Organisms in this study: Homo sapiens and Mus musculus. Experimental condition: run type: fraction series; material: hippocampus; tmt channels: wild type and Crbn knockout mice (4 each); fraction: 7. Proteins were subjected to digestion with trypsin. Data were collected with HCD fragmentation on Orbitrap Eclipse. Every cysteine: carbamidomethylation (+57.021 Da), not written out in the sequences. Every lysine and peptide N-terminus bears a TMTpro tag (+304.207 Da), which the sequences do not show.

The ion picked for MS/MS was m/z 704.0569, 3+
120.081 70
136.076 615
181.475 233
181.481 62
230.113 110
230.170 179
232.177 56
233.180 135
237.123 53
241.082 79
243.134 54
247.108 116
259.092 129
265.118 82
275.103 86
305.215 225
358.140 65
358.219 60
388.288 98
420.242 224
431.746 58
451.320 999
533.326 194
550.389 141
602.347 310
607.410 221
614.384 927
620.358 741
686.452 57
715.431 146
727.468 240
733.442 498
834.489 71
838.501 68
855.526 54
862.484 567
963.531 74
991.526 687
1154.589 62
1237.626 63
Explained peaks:
  451.320 y1 +K
  614.384 y2 +Y
  727.468 y3 +I
  855.526 y4 +Q
  420.242 b1 +D
  533.326 b2 +L
  620.358 b3 +S
  733.442 b4 +I
  862.484 b5 +E
  991.526 b6 +E
  1154.589 b7 +Y
  838.501 y4-17
  602.347 b3-18
  715.431 b4-18
  1237.626 b8-18
  834.489 a5
  963.531 a6
  230.113 int TQ
  237.123 int YT-28
  241.082 int EE-18
  243.134 int IE
  247.108 int YT-18
  259.092 int EE
  265.118 int YT
  136.076 imm(Y)
  305.215 tag ion
Sequence: DLSIEEYTQIYK
Confidence: 0.99
Modified residues: only the fixed ones | Formula: C84[13C]14H154N16[15N]4O30 | Bonds covered: 11 of 11 | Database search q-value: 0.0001 | Source protein: Probable arginine--tRNA ligase, mitochondrial (Rars2, Q3U186) | Protein positions: 246-257 | Measured neutral mass: 2109.149 Da